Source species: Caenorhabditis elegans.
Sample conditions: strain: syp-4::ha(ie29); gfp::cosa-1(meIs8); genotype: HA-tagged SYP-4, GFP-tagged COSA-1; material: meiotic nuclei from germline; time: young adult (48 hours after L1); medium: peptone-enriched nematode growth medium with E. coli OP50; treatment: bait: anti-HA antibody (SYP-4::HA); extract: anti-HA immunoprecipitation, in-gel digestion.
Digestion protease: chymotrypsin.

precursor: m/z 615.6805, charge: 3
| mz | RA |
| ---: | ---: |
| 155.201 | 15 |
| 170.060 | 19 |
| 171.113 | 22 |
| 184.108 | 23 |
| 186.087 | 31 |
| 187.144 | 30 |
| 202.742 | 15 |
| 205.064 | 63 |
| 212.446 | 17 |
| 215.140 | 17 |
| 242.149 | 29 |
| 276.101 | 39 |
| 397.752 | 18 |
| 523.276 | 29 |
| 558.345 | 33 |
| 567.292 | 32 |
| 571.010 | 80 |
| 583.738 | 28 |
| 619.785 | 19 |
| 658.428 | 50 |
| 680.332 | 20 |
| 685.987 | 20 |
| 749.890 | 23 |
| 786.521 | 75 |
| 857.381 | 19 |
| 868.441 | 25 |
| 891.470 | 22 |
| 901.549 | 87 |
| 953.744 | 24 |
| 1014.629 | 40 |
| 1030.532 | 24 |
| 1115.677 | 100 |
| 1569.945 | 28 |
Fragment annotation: 658.428 [y6]; 786.521 [y7 +K]; 901.549 [y8 +D]; 1014.629 [y9 +I]; 1115.677 [y10 +T]; 558.345 [y10++]; 1569.945 [y15]; 205.064 [b2 +M[Oxidation]G]; 276.101 [b3 +A]; 567.292 [b7-CH4SO]; 171.113 [internal-GI]; 186.087 [internal-AN]; 187.144 [internal-TI-CO]; 215.140 [internal-TI]; 242.149 [internal-AGI]
Candidates, best first:
1) M[Oxidation]GAGIANVTIDKGIRTVL (confidence 0.90)
Modified residues: oxidation on M1
Formula: C79H141N23O25S
Cleavages seen: 7 of 17
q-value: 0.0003
Measured neutral mass: 1844.020 Da
Stretches of unproven order: M1-G2, G4-V8, G13-L18